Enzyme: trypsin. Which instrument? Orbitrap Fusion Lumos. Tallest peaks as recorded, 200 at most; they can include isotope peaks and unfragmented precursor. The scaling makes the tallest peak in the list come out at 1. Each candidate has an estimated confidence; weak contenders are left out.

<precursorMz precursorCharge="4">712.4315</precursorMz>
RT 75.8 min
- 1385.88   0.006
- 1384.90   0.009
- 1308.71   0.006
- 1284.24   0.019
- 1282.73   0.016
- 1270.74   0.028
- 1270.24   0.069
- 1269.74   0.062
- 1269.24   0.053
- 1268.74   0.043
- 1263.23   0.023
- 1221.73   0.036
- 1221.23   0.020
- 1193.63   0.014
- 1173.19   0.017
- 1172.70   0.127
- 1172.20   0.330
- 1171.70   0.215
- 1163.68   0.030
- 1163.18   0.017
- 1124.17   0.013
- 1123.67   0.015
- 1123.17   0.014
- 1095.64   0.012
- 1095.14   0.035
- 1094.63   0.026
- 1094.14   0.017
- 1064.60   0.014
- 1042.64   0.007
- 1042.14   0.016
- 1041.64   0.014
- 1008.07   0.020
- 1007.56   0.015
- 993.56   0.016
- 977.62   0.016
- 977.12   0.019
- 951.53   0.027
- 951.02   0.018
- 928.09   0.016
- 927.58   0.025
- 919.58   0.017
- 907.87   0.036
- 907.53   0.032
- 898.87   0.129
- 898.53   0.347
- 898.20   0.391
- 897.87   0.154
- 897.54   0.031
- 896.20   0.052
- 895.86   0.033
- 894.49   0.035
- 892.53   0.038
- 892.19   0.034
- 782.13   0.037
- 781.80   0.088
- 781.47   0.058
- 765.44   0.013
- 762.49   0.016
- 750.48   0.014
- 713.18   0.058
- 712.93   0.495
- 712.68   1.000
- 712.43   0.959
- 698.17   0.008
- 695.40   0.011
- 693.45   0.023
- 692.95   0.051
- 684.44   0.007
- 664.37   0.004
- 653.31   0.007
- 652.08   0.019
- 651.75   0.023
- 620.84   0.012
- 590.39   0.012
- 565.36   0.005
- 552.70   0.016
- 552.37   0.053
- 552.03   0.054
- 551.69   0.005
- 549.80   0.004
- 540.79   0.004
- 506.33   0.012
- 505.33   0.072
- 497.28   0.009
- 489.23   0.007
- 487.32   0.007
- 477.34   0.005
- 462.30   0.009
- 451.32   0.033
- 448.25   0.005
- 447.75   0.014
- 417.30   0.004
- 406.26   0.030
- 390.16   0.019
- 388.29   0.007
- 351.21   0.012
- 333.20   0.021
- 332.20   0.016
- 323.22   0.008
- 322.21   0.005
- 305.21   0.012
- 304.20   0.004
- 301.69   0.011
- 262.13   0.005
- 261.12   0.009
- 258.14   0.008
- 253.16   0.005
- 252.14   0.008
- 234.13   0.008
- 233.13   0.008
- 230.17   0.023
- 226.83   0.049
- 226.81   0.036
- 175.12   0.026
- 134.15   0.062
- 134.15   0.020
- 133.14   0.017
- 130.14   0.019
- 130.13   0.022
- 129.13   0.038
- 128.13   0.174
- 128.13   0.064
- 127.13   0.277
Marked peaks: y_1 +R at 175.12, y_4^2 +IIK(+304.21) at 417.30, y_10 at 1384.90, y_10^2 at 692.95, y_10^3 at 462.30, y_12^3 +IR at 552.03, y_14^2 +AE at 927.58, y_15^2 +V at 977.12, y_15^3 at 651.75, y_16^2 +E at 1041.64, y_17^2 +Y at 1123.17, y_18^2 +P at 1171.70, y_18^3 at 781.47, y_19^2 +V at 1221.23, b_1 +(+304.21)-T at 406.26, b_2 +V at 505.33, b_4 +PY at 765.44, b_5 +E at 894.49, b_6 +V at 993.56, b_7 +A at 1064.60, b_8 +E at 1193.63, b_15^2 at 951.02, b_16^2 +I at 1007.56, y_2-17 at 590.39, y_10-17^2 at 684.44, y_11-17^2 at 762.49, y_18-17^2 at 1163.18, b_2-18 at 487.32, a_2 at 477.34, parent^4 at 712.43, internal-PYE at 390.16, internal-VPYE at 489.23, reporter at 127.13, reporter at 128.13, reporter at 128.13, reporter at 129.13, reporter at 130.13, reporter at 130.14, reporter at 133.14, reporter at 134.15, reporter at 134.15, b_2+i at 506.33, y_12^3+i at 552.37, y_12^3+2i at 552.70, y_15^3+i at 652.08, y_10^2+i at 693.45, parent^4+i at 712.68, parent^4+2i at 712.93, parent^4+3i at 713.18, y_18^3+i at 781.80, y_18^3+2i at 782.13, y_14^2+i at 928.09, b_15^2+i at 951.53, y_15^2+i at 977.62, b_16^2+i at 1008.07, y_16^2+i at 1042.14, y_16^2+2i at 1042.64, y_17^2+i at 1123.67, y_17^2+2i at 1124.17, y_18-17^2+i at 1163.68, y_18^2+i at 1172.20, y_18^2+2i at 1172.70, y_18^2+3i at 1173.19, y_19^2+i at 1221.73
Rank 1: (+304.21)-TVPYEVAEIRPQVGGIIIK(+304.21)R
Estimated confidence: very high
Alternatives: none in contention
Modifications: a TMTpro tag on the N-terminus and a TMTpro tag on K19 | Monoisotopic mass: 2845.7039 Da | Mass error: -2.5 ppm | Matched intensity: 70% | Bonds covered: 12 of 19 | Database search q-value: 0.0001 | Neutral mass: 2845.697 Da | Residues the ladder does not order: I9-R10, P11-G15, I17-K19